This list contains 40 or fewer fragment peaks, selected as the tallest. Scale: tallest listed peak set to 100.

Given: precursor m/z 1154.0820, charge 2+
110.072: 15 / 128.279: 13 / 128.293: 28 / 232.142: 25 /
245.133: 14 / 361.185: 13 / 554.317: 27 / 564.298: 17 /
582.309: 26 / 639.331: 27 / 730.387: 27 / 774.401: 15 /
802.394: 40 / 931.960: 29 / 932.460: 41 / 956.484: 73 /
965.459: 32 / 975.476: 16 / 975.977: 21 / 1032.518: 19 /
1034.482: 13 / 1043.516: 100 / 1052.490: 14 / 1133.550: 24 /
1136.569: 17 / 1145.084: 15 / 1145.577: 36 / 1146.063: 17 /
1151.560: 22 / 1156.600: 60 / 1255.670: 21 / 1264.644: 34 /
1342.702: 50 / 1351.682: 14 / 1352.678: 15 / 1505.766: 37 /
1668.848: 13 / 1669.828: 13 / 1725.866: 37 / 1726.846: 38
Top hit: LMLSHGYYSVISPEGGAAIEGR
Reliability: 0.99
Molecular formula: C102H159N27O32S
Mass error: +5.6 ppm
Bonds covered: 14 of 21
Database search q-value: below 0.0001
From protein: Acetyl-coenzyme A carboxylase carboxyl transferase subunits beta/alpha (DVU_2225, Q729X2)
Organism: Nitratidesulfovibrio vulgaris
Measured neutral mass: 2306.149 Da
Order not fixed by the main ion series: L1-M2, P13-E14, G15-I19, G21-R22
Peak annotations:
110.072: 15 <immonium H> / 128.279: 13 <unknown> / 128.293: 28 <unknown> / 232.142: 25 <y2+> /
245.133: 14 <b2+> / 361.185: 13 <y3+> / 554.317: 27 <a5+> / 564.298: 17 <b5-H2O+> /
582.309: 26 <b5+> / 639.331: 27 <b6+> / 730.387: 27 <y8+> / 774.401: 15 <a7+> /
802.394: 40 <b7+> / 931.960: 29 <y18++> / 932.460: 41 <y18++ 13C> / 956.484: 73 <y10+> /
965.459: 32 <b8+> / 975.476: 16 <y19++> / 975.977: 21 <y19++ 13C> / 1032.518: 19 <unknown> /
1034.482: 13 <b9-H2O+> / 1043.516: 100 <y11+> / 1052.490: 14 <b9+> / 1133.550: 24 <b10-H2O+> /
1136.569: 17 <unknown> / 1145.084: 15 <precursor-H2O++> / 1145.577: 36 <precursor-NH3++> / 1146.063: 17 <unknown> /
1151.560: 22 <b10+> / 1156.600: 60 <y12+> / 1255.670: 21 <y13+> / 1264.644: 34 <b11+> /
1342.702: 50 <y14+> / 1351.682: 14 <b12+> / 1352.678: 15 <b12+ 13C> / 1505.766: 37 <y15+> /
1668.848: 13 <unknown> / 1669.828: 13 <unknown> / 1725.866: 37 <y17+> / 1726.846: 38 <unknown>

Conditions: Organisms in this study: Nitratidesulfovibrio vulgaris str. Hildenborough and Methanococcus maripaludis S2. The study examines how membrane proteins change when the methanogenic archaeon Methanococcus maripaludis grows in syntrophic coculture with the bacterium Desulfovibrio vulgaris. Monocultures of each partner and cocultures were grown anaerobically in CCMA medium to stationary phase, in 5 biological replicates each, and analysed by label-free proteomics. Sample conditions: material: whole cells; medium: CCMA medium, anaerobic, 37 °C; time: stationary phase. Proteolysis was carried out with trypsin. Spectra from Orbitrap Exploris 480, fragmentation method HCD.